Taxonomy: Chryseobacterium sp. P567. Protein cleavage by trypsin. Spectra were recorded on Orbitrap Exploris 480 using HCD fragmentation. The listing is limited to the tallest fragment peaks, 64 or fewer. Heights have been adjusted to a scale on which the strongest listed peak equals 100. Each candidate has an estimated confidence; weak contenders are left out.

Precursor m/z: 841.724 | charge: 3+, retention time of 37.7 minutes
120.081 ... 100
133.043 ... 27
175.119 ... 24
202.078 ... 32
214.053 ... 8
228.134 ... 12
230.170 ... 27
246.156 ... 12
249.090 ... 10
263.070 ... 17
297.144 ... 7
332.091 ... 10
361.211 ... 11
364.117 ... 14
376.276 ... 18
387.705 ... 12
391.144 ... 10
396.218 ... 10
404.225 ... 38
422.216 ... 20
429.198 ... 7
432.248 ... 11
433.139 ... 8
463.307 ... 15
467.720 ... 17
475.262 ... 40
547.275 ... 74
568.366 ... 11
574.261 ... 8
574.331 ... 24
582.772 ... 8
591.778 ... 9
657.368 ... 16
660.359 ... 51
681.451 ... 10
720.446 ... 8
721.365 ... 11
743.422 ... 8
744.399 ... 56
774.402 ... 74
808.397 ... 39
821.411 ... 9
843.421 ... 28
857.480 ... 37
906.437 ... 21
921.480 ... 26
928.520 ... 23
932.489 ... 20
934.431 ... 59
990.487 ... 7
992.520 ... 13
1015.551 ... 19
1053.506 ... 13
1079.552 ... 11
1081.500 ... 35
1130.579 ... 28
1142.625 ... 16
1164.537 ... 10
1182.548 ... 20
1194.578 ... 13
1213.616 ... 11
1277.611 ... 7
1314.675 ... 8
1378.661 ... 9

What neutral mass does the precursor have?
Neutral mass: 2522.150 Da; formula: (m/z − 1.00728) × 3.

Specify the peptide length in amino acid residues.
21 residues long.

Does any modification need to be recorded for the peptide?
Yes. To be listed: a TMT 6/10/11-plex tag on the N-terminus, carbamidomethylation on C6, oxidation on M9 and oxidation on M15.

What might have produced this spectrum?
[TMT6plex]-MADLNC[Carbamidomethyl]FTM[Oxidation]DSALSM[Oxidation]VAGTAR, confident

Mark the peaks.
120.08 imm. F, 133.04 imm. C(cam), 175.12 y1, 228.13 LN internal, 230.17 whole tag, 246.16 y2, 249.09 TM[Oxidation] internal, 263.07 M[Oxidation]D internal, 361.21 b1, 364.12 TM[Oxidation]D internal, 404.23 y4, 432.25 b2, 475.26 y5, 547.28 b3, 574.33 y6, 657.37 y7-CH4SO, 660.36 b4, 721.37 y7, 744.40 y8-CH4SO, 774.40 b5, 808.40 y8, 857.48 y9-CH4SO, 906.44 a6, 921.48 y9, 928.52 y10-CH4SO, 934.43 b6, 992.52 y10, 1015.55 y11-CH4SO, 1053.51 a7, 1079.55 y11, 1081.50 b7, 1130.58 y12-CH4SO, 1164.54 b8-H2O, 1182.55 b8, 1194.58 y12, 1277.61 y13-CH4SO, 1378.66 y14-CH4SO